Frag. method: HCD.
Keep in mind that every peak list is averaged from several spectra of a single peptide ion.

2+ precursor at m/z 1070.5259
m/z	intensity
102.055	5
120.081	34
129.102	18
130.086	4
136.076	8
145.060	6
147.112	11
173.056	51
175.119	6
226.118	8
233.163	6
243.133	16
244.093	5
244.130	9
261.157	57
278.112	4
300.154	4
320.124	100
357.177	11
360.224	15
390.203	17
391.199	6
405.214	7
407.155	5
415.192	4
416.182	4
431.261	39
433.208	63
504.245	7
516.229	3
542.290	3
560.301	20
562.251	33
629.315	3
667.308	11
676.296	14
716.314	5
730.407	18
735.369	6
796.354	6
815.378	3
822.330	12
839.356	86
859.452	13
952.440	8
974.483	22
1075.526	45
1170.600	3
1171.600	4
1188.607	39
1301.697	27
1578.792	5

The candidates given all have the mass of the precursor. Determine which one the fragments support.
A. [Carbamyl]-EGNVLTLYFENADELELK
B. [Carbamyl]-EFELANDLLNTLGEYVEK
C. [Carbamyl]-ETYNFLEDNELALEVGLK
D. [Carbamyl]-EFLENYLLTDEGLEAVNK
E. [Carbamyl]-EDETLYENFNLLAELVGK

[Carbamyl]-EFLENYLLTDEGLEAVNK, listed as D.

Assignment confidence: confident, 99%
Assigned peaks: 320.124 (b2), 839.356 (b6), 433.208 (b3), 261.157 (y2), 173.056 (b1), 1075.526 (y10), 431.261 (y4), 1188.607 (y11), 120.081 (immonium F), 562.251 (b4), 1301.697 (y12), 974.483 (y9), 560.301 (y5), 129.102 (y1-H2O), 730.407 (y7), 390.203 (int. FLE), 243.133 (int. LE), 360.224 (y3), 676.296 (b5), 859.452 (y8), 822.330 (b6-NH3), 357.177 (int. LEN), 147.112 (y1), 244.130 (y2-NH3), 136.076 (immonium Y), 952.440 (b7), 504.245 (int. FLEN), 405.214 (a3), 145.060 (a1), 391.199 (int. NYL), 102.055 (immonium E), 1578.792 (y14), 407.155 (int. ENY), 244.093 (int. EN), 130.086 (y1-NH3), 415.192 (b3-H2O), 278.112 (int. NY), 300.154 (int. EGL), 1171.600 (y11-H2O isotope), 1170.600 (y11-H2O), 542.290 (y5-H2O)